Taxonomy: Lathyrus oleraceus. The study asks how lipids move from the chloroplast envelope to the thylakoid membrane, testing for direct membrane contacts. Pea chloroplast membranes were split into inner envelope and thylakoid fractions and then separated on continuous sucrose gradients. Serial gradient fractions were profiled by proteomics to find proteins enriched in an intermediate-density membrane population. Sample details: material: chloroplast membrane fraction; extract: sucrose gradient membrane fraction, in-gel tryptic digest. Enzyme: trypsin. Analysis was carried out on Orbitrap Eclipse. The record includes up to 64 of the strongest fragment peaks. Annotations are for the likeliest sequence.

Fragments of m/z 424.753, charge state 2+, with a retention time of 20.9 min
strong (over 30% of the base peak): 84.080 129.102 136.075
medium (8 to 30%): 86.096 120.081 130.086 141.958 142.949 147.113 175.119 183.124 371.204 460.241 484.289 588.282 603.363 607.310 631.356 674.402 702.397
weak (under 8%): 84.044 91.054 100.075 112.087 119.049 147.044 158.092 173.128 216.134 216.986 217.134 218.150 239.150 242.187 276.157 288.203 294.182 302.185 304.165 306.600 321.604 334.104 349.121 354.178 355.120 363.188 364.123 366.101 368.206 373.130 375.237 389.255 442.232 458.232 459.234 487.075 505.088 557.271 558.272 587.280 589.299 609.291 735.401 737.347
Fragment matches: y1 at 147.113 | y2 at 218.150 | b3 at 371.204 | b4 at 484.289 | b5 at 631.356 | b6 at 702.397 | y1-H2O at 129.102 | y1-NH3 at 130.086 | b2-NH3 at 239.150 | b3-NH3 at 354.178 | a5 at 603.363 | a6 at 674.402 | imm(K-NH3) at 84.080 | imm(L/I) at 86.096 | imm(R-NH3) at 112.087 | imm(F) at 120.081
Peptide call: VRDLFAK
Confidence: 90%
Other possibilities: none
PTMs: none
Molecular formula: C39H65N11O10
Share of listed intensity explained: 52%
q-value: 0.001